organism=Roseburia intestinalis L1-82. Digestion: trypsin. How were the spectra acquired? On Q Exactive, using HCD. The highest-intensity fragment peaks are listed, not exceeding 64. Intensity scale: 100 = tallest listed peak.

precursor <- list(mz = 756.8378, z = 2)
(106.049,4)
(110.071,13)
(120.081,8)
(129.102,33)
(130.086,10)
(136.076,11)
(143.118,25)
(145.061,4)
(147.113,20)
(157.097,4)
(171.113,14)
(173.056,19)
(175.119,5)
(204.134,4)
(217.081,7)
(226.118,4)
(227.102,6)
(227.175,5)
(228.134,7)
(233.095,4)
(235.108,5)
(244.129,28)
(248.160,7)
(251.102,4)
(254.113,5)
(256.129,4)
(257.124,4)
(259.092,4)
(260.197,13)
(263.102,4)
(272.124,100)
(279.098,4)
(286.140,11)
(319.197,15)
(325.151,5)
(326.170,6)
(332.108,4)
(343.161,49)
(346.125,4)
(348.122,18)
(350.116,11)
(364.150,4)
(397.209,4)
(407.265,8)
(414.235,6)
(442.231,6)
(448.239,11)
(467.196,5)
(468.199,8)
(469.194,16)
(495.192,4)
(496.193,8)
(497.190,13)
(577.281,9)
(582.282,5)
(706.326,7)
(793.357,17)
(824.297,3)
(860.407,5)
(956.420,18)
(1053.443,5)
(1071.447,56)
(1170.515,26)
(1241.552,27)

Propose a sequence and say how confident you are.
DGVAVDYSEEEATK (99%)

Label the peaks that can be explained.
y1 +K	147.113
y2 +T	248.160
y3 +A	319.197
y4 +E	448.239
y5 +E	577.281
y6 +E	706.326
y7 +S	793.357
y8 +Y	956.420
y9 +D	1071.447
y10 +V	1170.515
y11 +A	1241.552
b2 +DG	173.056
b3 +V	272.124
b4 +A	343.161
b5 +V	442.231
y1-H2O	129.102
y1-NH3	130.086
y9-H2O	1053.443
b3-H2O	254.113
b4-H2O	325.151
a2	145.061
a3	244.129
a5	414.235
int. VA-CO	143.118
int. GV	157.097
int. VA	171.113
int. SE	217.081
int. GVA	228.134
int. YS	251.102
int. EE	259.092
int. DY	279.098
int. AVD	286.140
int. SEE	346.125
Y immonium	136.076